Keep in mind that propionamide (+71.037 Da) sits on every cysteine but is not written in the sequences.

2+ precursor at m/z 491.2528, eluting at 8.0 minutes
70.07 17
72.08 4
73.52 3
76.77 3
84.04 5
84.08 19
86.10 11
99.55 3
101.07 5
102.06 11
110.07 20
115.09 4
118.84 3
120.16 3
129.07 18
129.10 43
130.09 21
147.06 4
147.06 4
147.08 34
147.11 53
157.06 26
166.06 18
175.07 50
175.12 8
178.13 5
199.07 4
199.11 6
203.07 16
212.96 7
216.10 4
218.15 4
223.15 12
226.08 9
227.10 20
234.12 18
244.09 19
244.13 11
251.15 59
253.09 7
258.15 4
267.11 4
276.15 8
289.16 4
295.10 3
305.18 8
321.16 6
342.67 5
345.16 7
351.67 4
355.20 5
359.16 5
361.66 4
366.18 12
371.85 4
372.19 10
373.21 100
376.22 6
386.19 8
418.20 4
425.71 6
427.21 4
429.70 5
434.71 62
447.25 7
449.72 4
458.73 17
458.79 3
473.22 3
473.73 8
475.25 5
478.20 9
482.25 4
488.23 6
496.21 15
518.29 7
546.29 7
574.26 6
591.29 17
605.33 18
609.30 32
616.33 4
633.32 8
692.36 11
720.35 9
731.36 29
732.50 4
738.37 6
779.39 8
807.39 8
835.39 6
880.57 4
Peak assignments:
70.07 immonium P
84.04 immonium E-H2O
84.08 immonium K-NH3
86.10 immonium L/I
102.06 immonium E
110.07 immonium H
129.10 y1-H2O
130.09 y1-NH3
147.11 y1
199.11 int. PE-CO
223.15 a2
227.10 int. PE
244.13 int. DK
251.15 b2
253.09 int. HD
258.15 y2-H2O
276.15 y2
355.20 y3-H2O
359.16 int. DKD
366.18 b3
373.21 y3
418.20 b7++
425.71 y7-H2O++
434.71 y7++
482.25 p-H2O++
488.23 y4
496.21 int. HDKD
591.29 b5-H2O
609.30 b5
616.33 y5
731.36 y6
835.39 b7
Call: LHDKDPEK - very strong
PTMs: none | Formula: C42H68N12O15 | Explained intensity: 55% | From protein: Dehydrogenase/reductase SDR family member 11 (DHRS11, Q3ZBV9) | Location: 204-211 | Neutral mass: 980.491 Da | Residues the ladder does not order: none

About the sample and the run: Material from Bos taurus was analysed. Sample details: strain: German Holstein; material: kidney cortex and medulla; medium: total mixed ration, 15% crude protein. Digestion: trypsin. For these measurements the instrument was Q Exactive HF.